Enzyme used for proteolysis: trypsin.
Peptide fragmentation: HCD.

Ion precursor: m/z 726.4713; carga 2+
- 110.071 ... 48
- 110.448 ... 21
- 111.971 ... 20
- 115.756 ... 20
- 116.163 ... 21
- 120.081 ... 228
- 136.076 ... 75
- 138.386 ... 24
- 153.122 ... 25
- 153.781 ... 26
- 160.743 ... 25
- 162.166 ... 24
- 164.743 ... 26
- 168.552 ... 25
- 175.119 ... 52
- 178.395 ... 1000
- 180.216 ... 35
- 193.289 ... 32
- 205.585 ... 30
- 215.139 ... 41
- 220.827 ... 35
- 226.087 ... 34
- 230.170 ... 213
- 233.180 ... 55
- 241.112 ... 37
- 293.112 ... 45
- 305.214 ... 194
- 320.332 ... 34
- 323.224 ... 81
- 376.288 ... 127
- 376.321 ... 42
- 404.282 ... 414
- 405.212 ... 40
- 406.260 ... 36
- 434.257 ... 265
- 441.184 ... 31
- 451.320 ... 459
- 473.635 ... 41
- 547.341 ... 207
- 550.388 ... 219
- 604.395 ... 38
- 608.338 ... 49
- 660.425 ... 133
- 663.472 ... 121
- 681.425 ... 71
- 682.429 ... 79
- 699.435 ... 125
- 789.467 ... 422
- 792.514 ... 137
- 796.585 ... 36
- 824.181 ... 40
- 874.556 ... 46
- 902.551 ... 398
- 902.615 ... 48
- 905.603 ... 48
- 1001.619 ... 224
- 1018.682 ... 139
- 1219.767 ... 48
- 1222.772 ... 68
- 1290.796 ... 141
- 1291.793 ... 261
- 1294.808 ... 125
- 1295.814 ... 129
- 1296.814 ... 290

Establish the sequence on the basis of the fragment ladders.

Neutral precursor mass: 1450.928 Da, from m/z 726.4713 at charge 2+.

y ions, from the C-terminus, starting at water plus a proton (19.018):
y1 451.320: +432.302 = K(+304.21)
y2 550.388: +99.068 = V
y3 663.472: +113.084 = L/I
y4 792.514: +129.042 = E
y5 905.603: +113.089 = L/I
y6 1018.682: +113.079 = L/I
MH+ - last y ion: 433.25 = E with the terminal +304.21

From the N-terminus, the b series, with one proton (1.007) as its origin:
b1 434.257: +433.250 = E with the terminal +304.21
b2 547.341: +113.084 = L/I
b3 660.425: +113.084 = L/I
b4 789.467: +129.042 = E
b5 902.551: +113.084 = L/I
b6 1001.619: +99.068 = V
From the final b ion to the full peptide (MH+, water subtracted): 432.31 = K(+304.21)

The matched peptide reads (tmtpro)-EIIELVK(tmtpro) and has a calculated mass of 1450.926 Da. These steps cannot tell L from I.

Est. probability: 0.99
Explained peaks:
- 451.32: y(1) +K(tmtpro)
- 550.39: y(2) +V
- 663.47: y(3) +L
- 792.51: y(4) +E
- 905.60: y(5) +I
- 1018.68: y(6) +I
- 434.26: b(1) +(tmtpro)-E
- 547.34: b(2) +I
- 660.43: b(3) +I
- 789.47: b(4) +E
- 902.55: b(5) +L
- 1001.62: b(6) +V
- 406.26: a(1)
- 874.56: a(5)
- 305.21: whole tag